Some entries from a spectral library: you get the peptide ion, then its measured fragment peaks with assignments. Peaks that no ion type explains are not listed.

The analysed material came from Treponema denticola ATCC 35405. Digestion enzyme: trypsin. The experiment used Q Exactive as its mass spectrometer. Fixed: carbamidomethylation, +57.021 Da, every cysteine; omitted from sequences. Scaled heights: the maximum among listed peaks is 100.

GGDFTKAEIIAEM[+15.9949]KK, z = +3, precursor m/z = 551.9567
120.081	43	Imm-F
129.102	100	y1-H2O
130.086	31	y1-NH3
147.113	38	y1
202.082	8	a3
230.077	6	b3
275.207	7	y2
314.172	4	int AEI
358.248	5	y3-CH4SO
422.247	5	y3
478.194	3	b5
558.323	15	y5-CH4SO
622.324	16	y5
677.319	4	b7
735.409	6	y6
806.368	11	b8
919.455	6	b9
Reliability: near certain

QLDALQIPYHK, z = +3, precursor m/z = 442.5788
129.102	35	y1-H2O
130.087	17	y1-NH3
136.076	11	Imm-Y
147.113	23	y1
157.134	11	int AL-CO
159.077	14	int DA-CO
185.129	3	int AL
187.071	20	int DA
201.124	2	int LD-CO
214.155	24	a2
224.139	14	b2-H2O
225.123	25	b2-NH3
229.117	7	int LD
233.128	5	int PY-CO
242.150	34	b2
261.123	3	int PY
266.161	58	y2-H2O
272.647	4	y4²⁺
273.135	4	int YH-CO
284.172	94	y2
300.155	24	int LDA
301.129	39	int YH
313.188	5	int ALQ
339.166	30	b3-H2O
340.149	37	b3-NH3
357.176	14	b3
398.182	43	int PYH
410.203	82	b4-H2O
411.187	32	b4-NH3
428.214	34	b4
429.223	10	y3-H2O
447.234	25	y3
511.267	3	int IPYH
513.301	3	a5
523.289	29	b5-H2O
524.272	4	b5-NH3
526.275	11	y4-H2O
541.303	12	b5
544.288	100	y4
651.351	19	b6-H2O
657.372	20	y5
768.401	9	y6-NH3
Reliability: near certain

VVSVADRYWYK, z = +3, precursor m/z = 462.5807
129.102	43	y1-H2O
130.086	38	y1-NH3
136.076	57	Imm-Y
147.113	35	y1
159.093	17	Imm-W
159.113	100	int VS-CO
169.097	3	int VS-H2O
171.149	81	a2
187.071	2	int AD
187.108	21	int VS
199.144	13	b2
268.165	3	b3-H2O
286.176	1	b3
292.167	4	y2-H2O
293.149	1	y2-NH3
310.176	17	y2
322.155	4	int YW-CO
343.171	5	int ADR
350.150	4	int YW
496.255	4	y3
501.247	3	y7²⁺
594.295	6	y9²⁺
798.392	1	y5-NH3
815.420	8	y5
913.419	2	y6-NH3
930.445	7	y6
983.467	5	y7-H2O
984.463	6	y7-NH3
1001.484	29	y7
1100.547	4	y8
1187.585	6	y9
Reliability: near certain